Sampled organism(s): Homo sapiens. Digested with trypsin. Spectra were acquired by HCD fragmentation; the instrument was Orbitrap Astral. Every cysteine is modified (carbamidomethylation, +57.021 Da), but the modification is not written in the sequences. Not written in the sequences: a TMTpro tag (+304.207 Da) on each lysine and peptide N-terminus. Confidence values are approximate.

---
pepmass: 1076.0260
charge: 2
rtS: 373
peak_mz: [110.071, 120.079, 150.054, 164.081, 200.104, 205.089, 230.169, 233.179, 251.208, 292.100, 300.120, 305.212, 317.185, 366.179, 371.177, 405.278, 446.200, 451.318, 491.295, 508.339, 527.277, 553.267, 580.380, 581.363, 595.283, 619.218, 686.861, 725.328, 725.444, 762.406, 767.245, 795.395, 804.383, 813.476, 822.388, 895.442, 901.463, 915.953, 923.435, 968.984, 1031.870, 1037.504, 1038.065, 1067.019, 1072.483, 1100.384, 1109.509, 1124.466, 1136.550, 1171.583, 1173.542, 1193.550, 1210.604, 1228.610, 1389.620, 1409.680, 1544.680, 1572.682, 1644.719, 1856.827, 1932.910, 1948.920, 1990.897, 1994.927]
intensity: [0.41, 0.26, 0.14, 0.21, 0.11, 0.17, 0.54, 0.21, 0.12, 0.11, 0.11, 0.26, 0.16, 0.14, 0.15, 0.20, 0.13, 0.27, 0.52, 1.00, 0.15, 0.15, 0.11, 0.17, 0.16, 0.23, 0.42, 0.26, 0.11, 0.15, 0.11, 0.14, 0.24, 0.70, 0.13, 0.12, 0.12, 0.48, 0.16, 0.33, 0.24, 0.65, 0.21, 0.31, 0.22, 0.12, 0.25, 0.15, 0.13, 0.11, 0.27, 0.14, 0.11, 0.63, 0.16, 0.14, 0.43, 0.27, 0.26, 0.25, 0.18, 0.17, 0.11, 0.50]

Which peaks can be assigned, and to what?
451.318 y1, 508.339 y2, 813.476 y5, 1171.583 y8, 1228.610 y9, 491.295 b1, 822.388 b4, 923.435 b5, 1109.509 b7, 1572.682 b11, 1210.604 y9-18, 804.383 b4-18, 895.442 a5, 1544.680 a11, 1067.019 prec-18^2, 120.079 immonium F, 305.212 tag ion

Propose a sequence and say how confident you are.
WDSETGENDSFAGK - near certain

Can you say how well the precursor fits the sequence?
Against the calculated m/z of 1076.0279, the error is -1.8 ppm.